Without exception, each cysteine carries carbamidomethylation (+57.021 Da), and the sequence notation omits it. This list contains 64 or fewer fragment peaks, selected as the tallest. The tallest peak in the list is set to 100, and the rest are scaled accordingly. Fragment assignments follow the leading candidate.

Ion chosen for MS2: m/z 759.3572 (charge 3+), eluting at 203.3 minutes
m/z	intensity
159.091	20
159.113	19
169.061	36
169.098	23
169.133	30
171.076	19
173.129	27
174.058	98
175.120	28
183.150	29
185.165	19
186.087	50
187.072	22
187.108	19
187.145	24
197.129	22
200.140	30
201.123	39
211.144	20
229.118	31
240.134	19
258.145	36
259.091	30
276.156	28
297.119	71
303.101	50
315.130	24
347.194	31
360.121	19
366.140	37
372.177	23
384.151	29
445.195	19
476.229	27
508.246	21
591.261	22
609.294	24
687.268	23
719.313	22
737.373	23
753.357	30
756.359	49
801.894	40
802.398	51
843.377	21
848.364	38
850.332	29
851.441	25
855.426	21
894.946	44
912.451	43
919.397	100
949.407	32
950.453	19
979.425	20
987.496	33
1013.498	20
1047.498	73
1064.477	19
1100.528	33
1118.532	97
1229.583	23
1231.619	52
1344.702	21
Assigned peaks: 276.16 -> y2 +EK, 347.19 -> y3 +A, 476.23 -> y4 +E, 591.26 -> y5 +D, 719.31 -> y6 +Q, 848.36 -> y7 +E, 919.40 -> y8 +A, 1047.50 -> y9 +K, 1118.53 -> y10 +A, 1231.62 -> y11 +L, 1344.70 -> y12 +L, 737.37 -> y13²⁺ +E, 801.89 -> y14²⁺ +E, 851.44 -> y15²⁺ +V, 894.95 -> y16²⁺ +S, 987.50 -> y18²⁺ +GQ, 174.06 -> b1 +[Acetyl]-M, 303.10 -> b2 +E, 360.12 -> b3 +G, 1229.58 -> b11, 258.15 -> y2-H2O, 1100.53 -> y10-H2O, 950.45 -> y17-NH3²⁺, 753.36 -> precursor-H2O³⁺, 159.11 -> int(SV-CO), 169.06 -> int(EG-H2O), 169.10 -> int(SV-H2O), 186.09 -> int(GQ), 187.07 -> int(EG), 187.11 -> int(SV), 200.14 -> int(AK), 201.12 -> int(VE-CO), 229.12 -> int(VE), 259.09 -> int(EE), 297.12 -> int(EGQ-H2O), 315.13 -> int(EGQ), 372.18 -> int(EEL), 445.20 -> int(SVEE), 802.40 -> y14²⁺ iso1
Peptide: [Acetyl]-MEGQSVEELLAKAEQDEAEK (confidence 99%)
Monoisotopic mass: 2275.0526 Da
Error: -1.2 ppm
Bonds covered: 18 of 19
Order not fixed by the main ion series: E19-K20

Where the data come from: The sample analysed here came from Homo sapiens. Recorded for this sample: material: cell line; strain: OVCAR5. Peptides were generated by digestion with trypsin. MS2 fragmentation method: HCD.